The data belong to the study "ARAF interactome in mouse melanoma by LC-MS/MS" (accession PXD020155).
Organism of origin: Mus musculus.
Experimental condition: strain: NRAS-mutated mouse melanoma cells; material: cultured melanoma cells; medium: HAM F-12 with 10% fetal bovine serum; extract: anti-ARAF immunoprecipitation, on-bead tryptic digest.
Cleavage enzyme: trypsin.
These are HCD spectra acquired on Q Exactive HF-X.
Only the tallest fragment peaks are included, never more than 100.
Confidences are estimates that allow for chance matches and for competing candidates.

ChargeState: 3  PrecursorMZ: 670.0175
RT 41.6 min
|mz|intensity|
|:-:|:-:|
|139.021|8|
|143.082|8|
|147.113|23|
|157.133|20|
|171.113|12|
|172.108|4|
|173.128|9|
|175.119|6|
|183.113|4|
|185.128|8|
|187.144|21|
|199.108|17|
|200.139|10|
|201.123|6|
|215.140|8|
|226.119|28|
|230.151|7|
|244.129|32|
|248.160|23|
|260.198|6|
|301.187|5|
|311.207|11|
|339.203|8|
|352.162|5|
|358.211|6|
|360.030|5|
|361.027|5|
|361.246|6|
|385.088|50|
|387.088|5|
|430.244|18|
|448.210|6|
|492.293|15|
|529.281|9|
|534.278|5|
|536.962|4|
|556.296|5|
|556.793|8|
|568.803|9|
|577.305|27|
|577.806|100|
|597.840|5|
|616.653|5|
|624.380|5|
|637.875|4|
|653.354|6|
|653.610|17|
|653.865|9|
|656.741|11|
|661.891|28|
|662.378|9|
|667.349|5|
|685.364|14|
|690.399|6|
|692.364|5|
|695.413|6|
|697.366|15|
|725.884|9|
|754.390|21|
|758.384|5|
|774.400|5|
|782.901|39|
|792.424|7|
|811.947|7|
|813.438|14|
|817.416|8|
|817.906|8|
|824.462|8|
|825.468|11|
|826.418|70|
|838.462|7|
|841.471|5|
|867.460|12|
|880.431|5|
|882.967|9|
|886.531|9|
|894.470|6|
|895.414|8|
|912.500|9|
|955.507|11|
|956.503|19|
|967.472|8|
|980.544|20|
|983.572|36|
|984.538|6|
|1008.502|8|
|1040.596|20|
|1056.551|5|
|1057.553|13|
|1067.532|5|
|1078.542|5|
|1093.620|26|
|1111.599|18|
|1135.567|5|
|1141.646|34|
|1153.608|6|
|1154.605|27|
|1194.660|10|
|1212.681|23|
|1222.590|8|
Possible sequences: {"AATLSGGGGPGAQAARPGTPWK": "high, 99%"}
Modifications: none; Chemical formula: C87H138N28O27; Explained intensity: 27%; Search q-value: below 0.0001; Residues whose order the peaks leave open: L4-S5, G9-G11, Q13-A14, P17-T19, P20-W21
Labelled peaks:
y1+ 147.113
y3+ 430.244
y6+ 685.364
y7+ 841.471
y8+ 912.500
y10+ 1111.599
y10++ 556.296
y14++ 697.366
y15++ 725.884
y16++ 754.390
y17++ 782.901
y19++ 882.967
b2+ 143.082
b3+ 244.129
b11+ 826.418
y6-H2O+ 667.349
y17-NH3++ 774.400
y18-H2O++ 817.416
y18-NH3++ 817.906
b3-H2O+ 226.119
b4-H2O+ 339.203
b14-H2O+ 1078.542
Likely interfering peptide: ALPTMEAHQVIK (2+), giving b2+ 185.128, y2+ 260.198, y5+ 624.380, y7+ 824.462, y8+ 955.507, y9+ 1056.551, y10+ 1153.608